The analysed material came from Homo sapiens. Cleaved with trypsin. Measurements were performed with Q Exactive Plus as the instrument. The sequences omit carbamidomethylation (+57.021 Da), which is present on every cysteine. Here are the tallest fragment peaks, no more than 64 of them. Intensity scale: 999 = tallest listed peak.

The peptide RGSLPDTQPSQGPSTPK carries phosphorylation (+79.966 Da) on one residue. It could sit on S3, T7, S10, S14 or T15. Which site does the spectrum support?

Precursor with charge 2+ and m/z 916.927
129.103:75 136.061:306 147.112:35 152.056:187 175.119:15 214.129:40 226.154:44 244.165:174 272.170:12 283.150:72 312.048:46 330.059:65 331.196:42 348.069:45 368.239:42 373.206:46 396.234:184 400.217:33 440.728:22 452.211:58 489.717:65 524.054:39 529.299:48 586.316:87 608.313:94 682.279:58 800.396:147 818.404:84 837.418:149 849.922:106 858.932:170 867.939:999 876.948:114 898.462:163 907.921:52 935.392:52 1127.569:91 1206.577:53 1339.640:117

The position is S3, as in RGS[Phospho]LPDTQPSQGPSTPK. A modification at S3 accounts for y11 at 1127.569 and y13 at 1339.640, whereas one at T7 does not. The fragment evidence, y9 at 898.462, y11 at 1127.569 and y13 at 1339.640, agrees with S3 but not with S10. y9 at 898.462, y11 at 1127.569 and y13 at 1339.640 will fit S3 but will not fit S14.

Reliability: near certain, 99%
Peak assignments:
  129.10 y1-H2O
  147.11 y1
  214.13 b2
  226.15 y2-H2O
  244.17 y2
  283.15 b3-H3PO4
  396.23 b4-H3PO4
  440.73 y9-H2O++
  529.30 y5
  586.32 y6
  608.31 b6-H3PO4
  837.42 b8-H3PO4
  867.94 parent-H3PO4++
  898.46 y9
  907.92 parent-H2O++
  935.39 b8
  1127.57 y11
  1206.58 b12-H3PO4
  1339.64 y13